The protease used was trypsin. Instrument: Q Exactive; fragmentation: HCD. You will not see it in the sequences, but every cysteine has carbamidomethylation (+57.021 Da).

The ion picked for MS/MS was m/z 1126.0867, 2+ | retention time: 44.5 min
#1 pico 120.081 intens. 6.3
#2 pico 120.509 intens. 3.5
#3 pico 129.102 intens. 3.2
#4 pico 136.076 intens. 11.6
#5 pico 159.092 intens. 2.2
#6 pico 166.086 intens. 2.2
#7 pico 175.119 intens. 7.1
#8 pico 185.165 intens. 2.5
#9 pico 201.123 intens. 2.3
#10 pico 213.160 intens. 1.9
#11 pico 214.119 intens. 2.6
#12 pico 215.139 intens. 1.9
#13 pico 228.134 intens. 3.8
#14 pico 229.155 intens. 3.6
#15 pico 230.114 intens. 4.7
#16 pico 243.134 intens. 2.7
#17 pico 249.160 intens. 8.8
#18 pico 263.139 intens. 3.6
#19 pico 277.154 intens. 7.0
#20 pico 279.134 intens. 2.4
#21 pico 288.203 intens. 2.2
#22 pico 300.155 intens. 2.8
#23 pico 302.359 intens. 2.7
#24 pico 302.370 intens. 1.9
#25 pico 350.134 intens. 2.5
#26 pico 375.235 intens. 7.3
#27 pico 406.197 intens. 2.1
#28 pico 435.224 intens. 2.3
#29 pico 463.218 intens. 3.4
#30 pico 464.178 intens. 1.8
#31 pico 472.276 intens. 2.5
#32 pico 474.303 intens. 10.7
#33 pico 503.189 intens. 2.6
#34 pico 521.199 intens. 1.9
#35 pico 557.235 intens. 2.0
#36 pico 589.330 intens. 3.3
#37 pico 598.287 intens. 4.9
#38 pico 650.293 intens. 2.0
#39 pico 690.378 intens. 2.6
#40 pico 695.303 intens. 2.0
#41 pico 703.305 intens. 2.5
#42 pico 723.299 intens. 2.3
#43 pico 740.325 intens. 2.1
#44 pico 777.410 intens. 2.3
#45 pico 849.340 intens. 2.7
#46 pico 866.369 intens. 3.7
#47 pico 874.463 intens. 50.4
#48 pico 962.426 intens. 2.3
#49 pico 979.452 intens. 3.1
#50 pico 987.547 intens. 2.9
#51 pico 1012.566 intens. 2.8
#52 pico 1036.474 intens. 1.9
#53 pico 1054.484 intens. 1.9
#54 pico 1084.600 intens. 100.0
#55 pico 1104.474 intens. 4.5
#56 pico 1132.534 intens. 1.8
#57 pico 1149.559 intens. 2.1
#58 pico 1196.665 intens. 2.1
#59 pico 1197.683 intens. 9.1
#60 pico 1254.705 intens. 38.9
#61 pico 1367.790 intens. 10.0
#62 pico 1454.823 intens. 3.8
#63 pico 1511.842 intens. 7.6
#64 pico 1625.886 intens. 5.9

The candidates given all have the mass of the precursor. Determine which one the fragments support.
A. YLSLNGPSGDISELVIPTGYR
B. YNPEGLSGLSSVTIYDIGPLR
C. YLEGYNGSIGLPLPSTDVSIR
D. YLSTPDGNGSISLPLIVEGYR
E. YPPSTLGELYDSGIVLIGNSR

Choice C (YLEGYNGSIGLPLPSTDVSIR). Ion matches (b and y): 2 for A, 3 for B, 21 for C, 2 for D and 1 for E.

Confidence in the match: 0.99
Fragment annotation:
* 136.076 = imm Y
* 175.119 = y1
* 201.123 = SI internal
* 215.139 = LE-CO internal
* 243.134 = LE internal
* 249.160 = a2
* 277.154 = b2
* 288.203 = y2
* 300.155 = LEG internal
* 350.134 = EGY internal
* 375.235 = y3
* 406.197 = b3
* 435.224 = a4
* 463.218 = b4
* 464.178 = EGYN internal
* 474.303 = y4
* 589.330 = y5
* 690.378 = y6
* 723.299 = b6-NH3
* 740.325 = b6
* 777.410 = y7
* 866.369 = b8-H2O
* 874.463 = y8
* 979.452 = b9-H2O
* 987.547 = y9
* 1036.474 = b10-H2O
* 1054.484 = b10
* 1084.600 = y10
* 1149.559 = b11-H2O
* 1197.683 = y11
* 1254.705 = y12
* 1367.790 = y13
* 1454.823 = y14
* 1511.842 = y15
* 1625.886 = y16